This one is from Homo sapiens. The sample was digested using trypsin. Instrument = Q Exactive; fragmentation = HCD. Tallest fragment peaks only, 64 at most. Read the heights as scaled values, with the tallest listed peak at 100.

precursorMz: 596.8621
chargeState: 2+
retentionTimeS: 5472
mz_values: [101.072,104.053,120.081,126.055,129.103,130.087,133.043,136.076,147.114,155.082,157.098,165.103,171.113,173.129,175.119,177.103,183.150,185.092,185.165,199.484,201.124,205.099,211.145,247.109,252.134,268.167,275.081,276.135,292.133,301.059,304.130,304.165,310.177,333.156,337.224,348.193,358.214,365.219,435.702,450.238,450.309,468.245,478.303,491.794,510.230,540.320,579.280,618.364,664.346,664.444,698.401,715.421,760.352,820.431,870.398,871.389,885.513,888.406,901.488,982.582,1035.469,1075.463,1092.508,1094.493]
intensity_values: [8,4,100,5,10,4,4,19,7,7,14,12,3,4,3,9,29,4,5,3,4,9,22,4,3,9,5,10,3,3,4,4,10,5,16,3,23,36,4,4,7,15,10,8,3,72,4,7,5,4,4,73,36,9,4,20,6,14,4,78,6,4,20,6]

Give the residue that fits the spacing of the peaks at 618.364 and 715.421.
It works out to 97.057, which fits proline (P) (residue mass 97.053).

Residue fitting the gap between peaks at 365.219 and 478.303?
The spacing comes out at 113.084. That corresponds to leucine or isoleucine (L/I), residue mass 113.084.

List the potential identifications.
IPPGIPPGVPSR(+6.02)
Confidence in the match: 99%

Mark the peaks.
int(GV-CO) (129.103), int(PG) (155.082), int(GV) (157.098), int(GI) (171.113), a2 (183.150), int(PS) (185.092), b2 (211.145), int(PPG) (252.134), int(PGI) (268.167), a4 (337.224), y7^2 (358.214), b4 (365.219), a5 (450.309), b5 (478.303), y10^2 (491.794), y11^2 (540.320), y6 (618.364), y7-NH3 (698.401), y7 (715.421), y10 (982.582)